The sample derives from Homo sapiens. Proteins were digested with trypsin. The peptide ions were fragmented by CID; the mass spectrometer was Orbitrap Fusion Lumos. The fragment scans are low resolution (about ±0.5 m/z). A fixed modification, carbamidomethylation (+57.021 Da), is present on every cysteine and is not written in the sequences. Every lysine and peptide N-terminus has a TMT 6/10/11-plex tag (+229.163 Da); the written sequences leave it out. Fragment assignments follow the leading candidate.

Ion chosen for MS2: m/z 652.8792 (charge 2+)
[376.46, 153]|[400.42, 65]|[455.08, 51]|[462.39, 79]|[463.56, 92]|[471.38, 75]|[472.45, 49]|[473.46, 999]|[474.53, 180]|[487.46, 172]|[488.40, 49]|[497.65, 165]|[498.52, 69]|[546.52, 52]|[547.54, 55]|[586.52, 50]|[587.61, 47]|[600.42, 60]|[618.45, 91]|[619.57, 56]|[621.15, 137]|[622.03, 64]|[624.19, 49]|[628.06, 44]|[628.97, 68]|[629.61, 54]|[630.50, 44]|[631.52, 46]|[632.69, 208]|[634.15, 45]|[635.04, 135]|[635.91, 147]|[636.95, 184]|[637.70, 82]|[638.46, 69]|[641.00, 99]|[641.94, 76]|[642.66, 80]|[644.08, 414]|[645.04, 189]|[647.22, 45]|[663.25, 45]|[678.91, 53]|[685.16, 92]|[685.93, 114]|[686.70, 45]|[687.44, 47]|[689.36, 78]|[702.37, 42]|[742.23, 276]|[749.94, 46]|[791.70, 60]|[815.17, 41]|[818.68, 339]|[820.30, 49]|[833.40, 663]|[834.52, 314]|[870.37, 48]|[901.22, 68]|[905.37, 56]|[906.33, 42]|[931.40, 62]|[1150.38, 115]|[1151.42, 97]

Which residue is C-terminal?
Arginine, i.e. R.

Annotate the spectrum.
y4 = 487.46, y6 +AE = 687.44, y7 +F = 834.52, b2 +GL = 400.42, b3 +A = 471.38, b4 +F = 618.45, b5 +A = 689.36, b6 +E = 818.68, b4-H2O = 600.42, p-H2O²⁺ = 644.08, y4 13C = 488.40

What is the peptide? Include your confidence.
GLAFAEIQAR (confident, 99%)